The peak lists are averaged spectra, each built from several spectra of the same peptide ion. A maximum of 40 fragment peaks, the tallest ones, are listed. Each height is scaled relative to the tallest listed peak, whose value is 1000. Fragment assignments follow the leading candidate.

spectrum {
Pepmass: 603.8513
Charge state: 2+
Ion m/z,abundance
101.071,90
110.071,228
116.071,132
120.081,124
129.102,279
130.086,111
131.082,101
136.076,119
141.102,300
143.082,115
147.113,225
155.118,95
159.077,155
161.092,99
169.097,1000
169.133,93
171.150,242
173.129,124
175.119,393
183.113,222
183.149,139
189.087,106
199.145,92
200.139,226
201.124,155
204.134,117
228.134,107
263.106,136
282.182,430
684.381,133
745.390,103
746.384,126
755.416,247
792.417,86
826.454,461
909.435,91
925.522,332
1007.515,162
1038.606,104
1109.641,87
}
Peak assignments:
169.097	b2
826.454	y8
282.182	b3
175.119	y1
925.522	y9
141.102	a2
755.416	y7
110.071	imm(H)
183.113	int(LS-H2O)
201.124	int(LS)
684.381	y6
173.129	int(LS-CO)
143.082	int(AA)
1038.606	y10
1109.641	y11
Suggested sequence: PAIVAAATLSHR (99%)
Modifications: none
Molecular formula: C53H91N17O15
Monoisotopic mass: 1205.6881 Da
Matched intensity: 56%
Cleavages seen: 7 of 11
From protein: Chaperone protein ClpB (clpB, P63284)
Location: 368-379
Species: Escherichia coli

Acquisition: The material is from Escherichia coli. Fragmentation used: HCD.